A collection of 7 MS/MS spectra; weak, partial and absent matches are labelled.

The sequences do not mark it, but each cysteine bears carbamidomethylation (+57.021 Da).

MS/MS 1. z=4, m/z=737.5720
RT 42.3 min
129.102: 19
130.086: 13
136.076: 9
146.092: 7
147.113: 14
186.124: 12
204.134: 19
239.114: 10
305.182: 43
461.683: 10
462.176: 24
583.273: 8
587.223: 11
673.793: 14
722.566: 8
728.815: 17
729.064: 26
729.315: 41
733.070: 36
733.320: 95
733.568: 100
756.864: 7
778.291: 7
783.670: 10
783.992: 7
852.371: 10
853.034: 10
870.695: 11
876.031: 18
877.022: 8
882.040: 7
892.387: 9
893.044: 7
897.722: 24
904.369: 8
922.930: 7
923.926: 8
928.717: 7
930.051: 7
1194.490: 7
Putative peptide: QQHDRCDYSMNHMVRKYDYDTGK
Probability correct: 90%
Precursor error: -0.2 ppm; Protein's organism: Trichoplusia ni; Order not fixed by the main ion series: H3-Y8, S9-N11, H12-D18, Y19-D20
Assigned peaks:
y1-H2O 129.10
y1-NH3 130.09
imm Y 136.08
y1 147.11
y2-H2O 186.12
y2 204.13
b2-H2O 239.11
y3 305.18
b7-H2O++ 461.68
b7-NH3++ 462.18
y5 583.27
b9-NH3++ 587.22
precursor-H2O++++ 733.07
precursor-NH3++++ 733.32
precursor-NH3++++ M+1 733.57
y12++ 756.86
b12-NH3++ 778.29
y21+++ 897.72
y15++ 922.93

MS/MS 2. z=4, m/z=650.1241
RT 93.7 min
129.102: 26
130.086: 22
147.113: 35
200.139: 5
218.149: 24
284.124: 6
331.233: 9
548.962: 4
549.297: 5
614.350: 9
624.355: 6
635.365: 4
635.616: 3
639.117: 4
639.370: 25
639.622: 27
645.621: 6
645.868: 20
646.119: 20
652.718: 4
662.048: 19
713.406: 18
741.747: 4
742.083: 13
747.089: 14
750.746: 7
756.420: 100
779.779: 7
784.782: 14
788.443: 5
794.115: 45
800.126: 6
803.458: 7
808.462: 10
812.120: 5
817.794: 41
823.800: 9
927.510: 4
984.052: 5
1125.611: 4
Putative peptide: unidentified

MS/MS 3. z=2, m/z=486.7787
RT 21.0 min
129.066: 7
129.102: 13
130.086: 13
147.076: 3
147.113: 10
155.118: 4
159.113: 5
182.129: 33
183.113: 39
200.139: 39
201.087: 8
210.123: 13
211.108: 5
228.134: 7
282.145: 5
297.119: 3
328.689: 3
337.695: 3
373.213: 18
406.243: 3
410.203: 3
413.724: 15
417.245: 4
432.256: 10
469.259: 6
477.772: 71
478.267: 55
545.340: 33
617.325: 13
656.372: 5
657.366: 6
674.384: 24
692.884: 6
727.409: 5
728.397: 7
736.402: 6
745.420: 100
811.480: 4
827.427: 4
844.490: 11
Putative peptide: QVAELREK
Probability correct: 95%
Precursor error: +2.9 ppm; Protein's organism: Trichoplusia ni; Order not fixed by the main ion series: R6-E7
Assigned peaks:
y1-H2O 129.10
y1-NH3 130.09
y1 147.11
a2 200.14
internal AE 201.09
b2-H2O 210.12
b2-NH3 211.11
b2 228.13
b3-NH3 282.15
y5-H2O++ 328.69
y5++ 337.70
y6++ 373.21
b4-H2O 410.20
b7++ 413.72
y3 432.26
precursor-H2O++ 477.77
precursor-NH3++ 478.27
y4 545.34
y5-H2O 656.37
y5 674.38
y6-H2O 727.41
y6-NH3 728.40
y6 745.42
y7 844.49

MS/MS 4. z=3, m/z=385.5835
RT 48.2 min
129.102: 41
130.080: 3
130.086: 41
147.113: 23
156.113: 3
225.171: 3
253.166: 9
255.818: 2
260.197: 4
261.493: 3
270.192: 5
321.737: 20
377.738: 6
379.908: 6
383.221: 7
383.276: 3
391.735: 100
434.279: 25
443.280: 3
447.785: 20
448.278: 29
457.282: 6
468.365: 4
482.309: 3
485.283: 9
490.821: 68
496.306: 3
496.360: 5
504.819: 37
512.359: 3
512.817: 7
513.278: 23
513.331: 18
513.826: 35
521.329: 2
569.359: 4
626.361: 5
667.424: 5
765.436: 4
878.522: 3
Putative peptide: LRNELRLLK
Probability correct: 98%
Precursor error: -0.7 ppm; Protein's organism: Trichoplusia ni; Order not fixed by the main ion series: N3-E4
Assigned peaks:
y1-H2O 129.10
y1-NH3 130.09
y1 147.11
b2-NH3 253.17
y2 260.20
b2 270.19
y5++ 321.74
precursor-NH3+++ 379.91
b6-NH3++ 383.22
internal LRL 383.28
b6++ 391.74
y7++ 443.28
b7++ 448.28
a4 485.28
b8-NH3++ 496.31
internal LRLL 496.36
b8++ 504.82
y4-NH3 512.36
y8-NH3++ 512.82
b4 513.28
y8++ 521.33
b5 626.36
b6-NH3 765.44
b7-NH3 878.52

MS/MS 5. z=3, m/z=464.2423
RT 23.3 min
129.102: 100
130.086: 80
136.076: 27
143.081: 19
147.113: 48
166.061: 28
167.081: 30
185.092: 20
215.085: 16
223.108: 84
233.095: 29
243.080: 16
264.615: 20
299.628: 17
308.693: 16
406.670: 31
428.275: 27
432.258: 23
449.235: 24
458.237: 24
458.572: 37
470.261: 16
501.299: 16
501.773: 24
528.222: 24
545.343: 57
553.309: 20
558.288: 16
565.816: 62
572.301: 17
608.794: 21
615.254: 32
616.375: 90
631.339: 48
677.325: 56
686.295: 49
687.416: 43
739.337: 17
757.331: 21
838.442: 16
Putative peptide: EMERSAAAIREK
Probability correct: 99%
Precursor error: +1.2 ppm; Protein's organism: Trichoplusia ni; Order not fixed by the main ion series: R4-A6
Assigned peaks:
y1-H2O 129.10
y1-NH3 130.09
internal AA 143.08
y1 147.11
a2 233.10
b2-H2O 243.08
b4-H2O++ 264.62
y5++ 308.69
y3 432.26
precursor-H2O+++ 458.24
precursor-NH3+++ 458.57
y9++ 501.30
b4-H2O 528.22
y4 545.34
b10++ 558.29
y10++ 565.82
b5-H2O 615.25
y5 616.38
y11++ 631.34
b6-H2O 686.30
y6 687.42
b7-H2O 757.33

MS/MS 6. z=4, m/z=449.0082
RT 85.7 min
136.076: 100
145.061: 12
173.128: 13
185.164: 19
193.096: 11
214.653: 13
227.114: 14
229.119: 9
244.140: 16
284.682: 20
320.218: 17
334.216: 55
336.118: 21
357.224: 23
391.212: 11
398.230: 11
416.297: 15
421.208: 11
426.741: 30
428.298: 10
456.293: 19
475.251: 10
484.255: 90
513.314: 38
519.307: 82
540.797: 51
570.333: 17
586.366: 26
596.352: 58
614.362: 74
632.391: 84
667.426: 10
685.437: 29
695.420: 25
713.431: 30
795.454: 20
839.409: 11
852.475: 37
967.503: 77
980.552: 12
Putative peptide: unassigned

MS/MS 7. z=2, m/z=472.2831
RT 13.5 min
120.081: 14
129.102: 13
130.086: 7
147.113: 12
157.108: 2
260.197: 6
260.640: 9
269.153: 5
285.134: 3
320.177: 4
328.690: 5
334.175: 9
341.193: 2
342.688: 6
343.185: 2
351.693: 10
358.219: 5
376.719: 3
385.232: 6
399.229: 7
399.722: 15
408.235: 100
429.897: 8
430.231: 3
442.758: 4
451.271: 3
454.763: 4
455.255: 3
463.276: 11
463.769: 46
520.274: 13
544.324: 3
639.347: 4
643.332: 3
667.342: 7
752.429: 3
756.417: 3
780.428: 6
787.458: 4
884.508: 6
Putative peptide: RSRHFLK
Probability correct: 85%
Precursor error: +0.5 ppm; Protein's organism: Trichoplusia ni; Order not fixed by the main ion series: S2-R3
Assigned peaks:
imm F 120.08
y1-H2O 129.10
y1-NH3 130.09
y1 147.11
y2 260.20
b4-NH3++ 260.64
b4++ 269.15
internal HF 285.13
b5-NH3++ 334.18
b5++ 342.69
b6++ 399.23
precursor-H2O++ 463.28
precursor-NH3++ 463.77
b4-NH3 520.27
y4 544.32
b5-NH3 667.34
b6-NH3 780.43
y6 787.46

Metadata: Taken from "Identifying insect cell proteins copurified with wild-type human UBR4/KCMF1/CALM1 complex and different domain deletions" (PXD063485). Organism: Trichoplusia ni. The sample: strain: High Five cells; material: purified recombinant human UBR4/KCMF1/CALM1 complex with copurified insect proteins; extract: HisTrap affinity and size-exclusion purification. The proteins underwent trypsin digestion. For these measurements the instrument was Orbitrap Exploris 480 and fragmentation was done by HCD.